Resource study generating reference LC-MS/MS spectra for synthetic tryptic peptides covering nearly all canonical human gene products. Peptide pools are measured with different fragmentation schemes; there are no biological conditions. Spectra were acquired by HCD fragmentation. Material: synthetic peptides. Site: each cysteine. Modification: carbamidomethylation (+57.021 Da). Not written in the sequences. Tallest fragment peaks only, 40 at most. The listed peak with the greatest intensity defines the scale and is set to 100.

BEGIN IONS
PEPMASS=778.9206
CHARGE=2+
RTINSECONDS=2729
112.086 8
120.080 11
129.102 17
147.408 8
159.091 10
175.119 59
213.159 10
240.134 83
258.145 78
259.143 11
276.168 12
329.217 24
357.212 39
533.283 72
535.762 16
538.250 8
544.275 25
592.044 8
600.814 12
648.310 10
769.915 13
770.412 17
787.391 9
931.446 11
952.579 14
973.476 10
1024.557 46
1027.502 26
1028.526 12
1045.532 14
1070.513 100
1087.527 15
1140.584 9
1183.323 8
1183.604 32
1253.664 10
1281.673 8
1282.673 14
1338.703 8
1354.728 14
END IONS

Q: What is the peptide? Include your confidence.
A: GSLVLPWRDAWTR (very strong, 99%)

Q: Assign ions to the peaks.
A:
175.119,y1
276.168,y2
533.283,y4
648.310,y5
544.275,y8 2+
600.814,y9 2+
258.145,b3
357.212,b4
1024.557,b9
1281.673,b11
259.143,y2-NH3
787.391,y6-NH3
1070.513,y8-NH3
535.762,y8-NH3 2+
1183.604,y9-NH3
1282.673,y10-NH3
240.134,b3-H2O
329.217,a4
769.915,precursor-H2O 2+
770.412,precursor-NH3 2+
213.159,int LV
112.086,imm R-NH3
159.091,imm W

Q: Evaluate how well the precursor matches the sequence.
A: Expected m/z 778.9202; deviation +0.5 ppm.

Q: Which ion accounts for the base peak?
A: m/z 1070.513 is due to y8-NH3, that is, the last 8 residues (PWRDAWTR), charge 1+ after loss of ammonia.